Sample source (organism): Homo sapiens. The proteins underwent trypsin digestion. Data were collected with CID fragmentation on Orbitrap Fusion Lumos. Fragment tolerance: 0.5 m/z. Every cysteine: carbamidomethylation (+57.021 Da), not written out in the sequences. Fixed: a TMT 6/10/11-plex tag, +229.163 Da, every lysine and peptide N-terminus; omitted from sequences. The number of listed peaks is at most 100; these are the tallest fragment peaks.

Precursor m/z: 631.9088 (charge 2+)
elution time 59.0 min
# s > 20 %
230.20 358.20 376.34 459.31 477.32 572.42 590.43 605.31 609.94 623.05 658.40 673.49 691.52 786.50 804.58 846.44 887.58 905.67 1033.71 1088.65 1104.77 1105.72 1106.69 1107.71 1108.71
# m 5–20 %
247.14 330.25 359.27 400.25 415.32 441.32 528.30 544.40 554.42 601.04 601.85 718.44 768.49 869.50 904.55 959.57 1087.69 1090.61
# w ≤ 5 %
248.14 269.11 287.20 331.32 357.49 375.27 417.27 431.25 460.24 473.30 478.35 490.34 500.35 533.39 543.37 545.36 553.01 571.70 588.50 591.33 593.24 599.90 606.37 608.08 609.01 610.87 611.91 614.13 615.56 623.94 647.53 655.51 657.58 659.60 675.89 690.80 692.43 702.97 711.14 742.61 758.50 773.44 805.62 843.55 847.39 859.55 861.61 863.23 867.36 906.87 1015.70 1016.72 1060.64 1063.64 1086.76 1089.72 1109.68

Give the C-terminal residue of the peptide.
Lysine, written K.

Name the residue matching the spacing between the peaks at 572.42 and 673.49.
Subtraction gives 101.07, which matches the residue mass of threonine (T) (101.05).

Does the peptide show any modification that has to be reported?
No, nothing to report.

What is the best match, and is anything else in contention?
QTITLTK
Confidence: near certain
Not ruled out: n/a

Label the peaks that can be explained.
330.25: a1
358.20: b1
376.34: y1
431.25: a2
441.32: b2-H2O
459.31: b2
477.32: y2
478.35: y2 isotope
544.40: a3
554.42: b3-H2O
572.42: b3
590.43: y3
591.33: y3 isotope
623.05: prec-H2O++
655.51: b4-H2O
673.49: b4
691.52: y4
692.43: y4 isotope
758.50: a5
768.49: b5-H2O
786.50: b5
804.58: y5
805.62: y5 isotope
869.50: b6-H2O
887.58: b6
905.67: y6

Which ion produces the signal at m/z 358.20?
mz=358.20; ion=b1; description=the first residue (Q), charge 1+

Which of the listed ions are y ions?
y1, y2, y3, y4, y5 and y6.